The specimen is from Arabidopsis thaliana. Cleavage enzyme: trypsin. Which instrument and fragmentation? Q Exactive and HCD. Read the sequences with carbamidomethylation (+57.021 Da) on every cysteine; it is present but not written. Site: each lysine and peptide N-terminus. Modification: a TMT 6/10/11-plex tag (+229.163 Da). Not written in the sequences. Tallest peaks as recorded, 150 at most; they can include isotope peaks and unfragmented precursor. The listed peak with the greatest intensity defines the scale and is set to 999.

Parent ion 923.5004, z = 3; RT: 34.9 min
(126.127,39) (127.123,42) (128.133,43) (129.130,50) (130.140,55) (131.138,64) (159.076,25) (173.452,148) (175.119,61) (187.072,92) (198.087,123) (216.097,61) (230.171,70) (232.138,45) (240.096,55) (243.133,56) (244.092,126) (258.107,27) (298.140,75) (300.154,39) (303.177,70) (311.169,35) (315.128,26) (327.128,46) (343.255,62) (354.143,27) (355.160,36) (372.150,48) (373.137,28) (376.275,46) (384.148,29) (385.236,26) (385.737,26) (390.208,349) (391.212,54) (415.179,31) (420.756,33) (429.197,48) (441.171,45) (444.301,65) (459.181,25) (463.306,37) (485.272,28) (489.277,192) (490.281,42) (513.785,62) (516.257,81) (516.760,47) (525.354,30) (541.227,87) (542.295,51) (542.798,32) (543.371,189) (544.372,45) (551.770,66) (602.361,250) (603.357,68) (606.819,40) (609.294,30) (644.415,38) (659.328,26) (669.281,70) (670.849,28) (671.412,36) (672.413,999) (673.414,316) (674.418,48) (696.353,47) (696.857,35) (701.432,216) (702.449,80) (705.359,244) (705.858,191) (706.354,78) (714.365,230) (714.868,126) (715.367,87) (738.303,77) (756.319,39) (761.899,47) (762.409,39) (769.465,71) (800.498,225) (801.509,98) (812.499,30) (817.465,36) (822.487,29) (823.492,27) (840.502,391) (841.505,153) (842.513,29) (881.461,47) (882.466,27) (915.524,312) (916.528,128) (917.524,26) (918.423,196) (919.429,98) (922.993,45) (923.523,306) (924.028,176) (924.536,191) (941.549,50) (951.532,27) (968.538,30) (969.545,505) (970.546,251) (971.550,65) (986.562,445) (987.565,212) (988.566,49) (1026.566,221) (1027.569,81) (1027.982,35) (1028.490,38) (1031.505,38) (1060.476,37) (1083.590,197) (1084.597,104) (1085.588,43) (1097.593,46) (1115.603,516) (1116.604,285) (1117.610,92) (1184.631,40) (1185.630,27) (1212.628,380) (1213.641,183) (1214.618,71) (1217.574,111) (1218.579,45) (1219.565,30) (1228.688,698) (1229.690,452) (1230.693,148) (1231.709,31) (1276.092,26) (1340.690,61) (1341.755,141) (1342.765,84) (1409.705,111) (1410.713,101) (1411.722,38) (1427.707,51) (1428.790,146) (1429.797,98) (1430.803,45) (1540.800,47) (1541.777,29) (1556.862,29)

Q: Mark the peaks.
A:
mz,ion
175.119,y1
232.138,y2
303.177,y3
390.208,y4
489.277,y5
602.361,y6
701.432,y7
800.498,y8
915.524,y9
986.562,y10
1115.603,y11
1228.688,y12
1556.862,y15
343.255,b1
444.301,b2
543.371,b3
672.413,b4
769.465,b5
840.502,b6
969.545,b7
1026.566,b8
1083.590,b9
1212.628,b10
1340.690,b11
1427.707,b12
1540.800,b13
485.272,y10-NH3^2
1097.593,y11-H2O
525.354,b3-H2O
822.487,b6-H2O
951.532,b7-H2O
1409.705,b12-H2O
644.415,a4
941.549,a7
1184.631,a10
159.076,int SA
187.072,int EG
198.087,int QS-H2O
216.097,int QS
240.096,int EQ-H2O
243.133,int LE
244.092,int EGG
258.107,int EQ
298.140,int EPA
315.128,int GEQ
355.160,int PAEG
372.150,int GGEQ
373.137,int EGGE
415.179,int EADV
429.197,int LEAD
541.227,int PAEGGE
230.171,intact tag
126.127,reporter ion
127.123,reporter ion
128.133,reporter ion
129.130,reporter ion
130.140,reporter ion
131.138,reporter ion
391.212,y4 13C
490.281,y5 13C
544.372,b3 13C
673.414,b4 13C
674.418,b4 13C2
801.509,y8 13C
823.492,b6-H2O 13C
841.505,b6 13C
842.513,b6 13C2
916.528,y9 13C
917.524,y9 13C2
970.546,b7 13C
971.550,b7 13C2
987.565,y10 13C
988.566,y10 13C2
1027.569,b8 13C
1084.597,b9 13C
1116.604,y11 13C
1117.610,y11 13C2
1185.630,a10 13C
1213.641,b10 13C
1229.690,y12 13C
1230.693,y12 13C2
1410.713,b12-H2O 13C
1411.722,b12-H2O 13C2

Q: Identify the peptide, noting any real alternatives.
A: LTVEPAEGGEQSILEADVVLVSAGR
Match probability: 99%
Lower-ranked matches: nothing close

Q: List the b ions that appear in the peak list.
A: b1, b2, b3, b4, b5, b6, b7, b8, b9, b10, b11, b12 and b13.

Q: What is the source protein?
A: Dihydrolipoyl dehydrogenase 1, mitochondrial (LPD1, Q9M5K3), residues 290 to 314.

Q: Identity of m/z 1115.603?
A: The ion y11 gives the peak at m/z 1115.603; it corresponds to the last 11 residues (EADVVLVSAGR), charge 1+.